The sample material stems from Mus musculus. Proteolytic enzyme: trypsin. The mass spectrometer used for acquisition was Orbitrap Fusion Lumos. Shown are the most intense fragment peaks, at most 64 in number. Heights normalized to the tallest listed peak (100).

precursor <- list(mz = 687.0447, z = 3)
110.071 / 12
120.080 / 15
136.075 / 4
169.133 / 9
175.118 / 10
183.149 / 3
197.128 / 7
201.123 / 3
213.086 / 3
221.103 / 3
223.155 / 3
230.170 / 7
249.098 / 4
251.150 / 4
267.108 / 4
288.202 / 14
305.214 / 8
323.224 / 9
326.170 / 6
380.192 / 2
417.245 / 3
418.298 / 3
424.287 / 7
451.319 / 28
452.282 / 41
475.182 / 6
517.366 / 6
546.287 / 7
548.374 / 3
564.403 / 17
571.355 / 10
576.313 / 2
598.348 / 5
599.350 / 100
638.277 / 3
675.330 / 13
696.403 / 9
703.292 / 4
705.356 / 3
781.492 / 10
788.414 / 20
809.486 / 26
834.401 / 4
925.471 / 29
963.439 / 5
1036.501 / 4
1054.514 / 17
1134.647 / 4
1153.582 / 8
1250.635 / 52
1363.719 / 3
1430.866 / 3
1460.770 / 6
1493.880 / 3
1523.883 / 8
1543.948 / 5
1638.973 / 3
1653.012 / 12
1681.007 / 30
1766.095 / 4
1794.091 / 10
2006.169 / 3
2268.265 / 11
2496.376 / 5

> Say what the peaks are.
110.071 is imm. H, 120.080 is imm. F, 169.133 is internal-PV-CO, 175.118 is y1, 197.128 is internal-PV, 223.155 is internal-HL-CO, 249.098 is internal-EH-H2O, 251.150 is internal-HL, 267.108 is internal-EH, 288.202 is y2, 305.214 is tag ion, 326.170 is internal-PVE, 380.192 is internal-EHL, 417.245 is y3, 424.287 is a1, 452.282 is b1, 546.287 is y4, 571.355 is a2, 576.313 is internal-PVEHL, 599.350 is b2, 675.330 is y5, 696.403 is b3, 705.356 is internal-PVEHLE, 781.492 is a4, 788.414 is y6, 809.486 is b4, 925.471 is y7, 1036.501 is y8-H2O, 1054.514 is y8, 1134.647 is b7, 1153.582 is y9, 1250.635 is y10, 1363.719 is y11, 1460.770 is y12

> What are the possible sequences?
[+304.2071]-FFPIPVEHLEEEIR (0.99)

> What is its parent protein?
Receptor-type tyrosine-protein phosphatase epsilon (Ptpre, P49446), residues 111 to 124.